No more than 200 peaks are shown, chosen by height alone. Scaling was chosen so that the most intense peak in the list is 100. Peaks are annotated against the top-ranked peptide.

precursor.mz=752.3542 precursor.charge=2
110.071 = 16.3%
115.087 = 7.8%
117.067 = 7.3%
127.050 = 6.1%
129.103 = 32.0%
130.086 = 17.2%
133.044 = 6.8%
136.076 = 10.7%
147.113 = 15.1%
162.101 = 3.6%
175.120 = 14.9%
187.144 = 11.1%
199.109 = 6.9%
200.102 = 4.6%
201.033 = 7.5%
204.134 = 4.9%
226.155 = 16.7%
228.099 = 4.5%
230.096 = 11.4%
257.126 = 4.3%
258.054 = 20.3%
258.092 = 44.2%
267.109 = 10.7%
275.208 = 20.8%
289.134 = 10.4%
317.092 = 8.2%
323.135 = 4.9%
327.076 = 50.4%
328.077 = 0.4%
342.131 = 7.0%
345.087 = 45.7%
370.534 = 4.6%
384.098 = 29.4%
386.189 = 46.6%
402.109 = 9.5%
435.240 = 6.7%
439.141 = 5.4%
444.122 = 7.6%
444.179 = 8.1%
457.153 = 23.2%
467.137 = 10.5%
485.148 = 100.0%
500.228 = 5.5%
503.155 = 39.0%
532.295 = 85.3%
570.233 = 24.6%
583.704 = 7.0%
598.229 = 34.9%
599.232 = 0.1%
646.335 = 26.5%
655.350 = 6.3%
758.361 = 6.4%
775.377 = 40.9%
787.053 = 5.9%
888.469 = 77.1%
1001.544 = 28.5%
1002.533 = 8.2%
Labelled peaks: 147.113 [y1], 275.208 [y2], 435.240 [y3], 532.295 [y4], 646.335 [y5], 775.377 [y6], 888.469 [y7], 1001.544 [y8], 201.033 [b2], 258.054 [b3], 345.087 [b4], 402.109 [b5], 503.155 [b6], 129.103 [y1-H2O], 130.086 [y1-NH3], 327.076 [b4-H2O], 384.098 [b5-H2O], 485.148 [b6-H2O], 598.229 [b7-H2O], 317.092 [a4], 230.096 [PC(+57.02)-CO internal], 258.092 [PC(+57.02) internal], 289.134 [C(+57.02)K internal], 386.189 [PC(+57.02)K internal], 500.228 [NPC(+57.02)K internal], 133.044 [C(cam) immonium], 328.077 [b4-H2O iso1], 599.232 [b7-H2O iso1]
Match: C(+39.99)GGSGTIIENPC(+57.02)KK 75%
Precursor neutral mass: 1502.694 Da

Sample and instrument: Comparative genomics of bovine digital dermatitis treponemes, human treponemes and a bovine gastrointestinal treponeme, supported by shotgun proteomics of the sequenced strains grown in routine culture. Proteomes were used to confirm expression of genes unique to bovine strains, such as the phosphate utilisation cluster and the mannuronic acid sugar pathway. Digested with trypsin. Instrument | Q Exactive.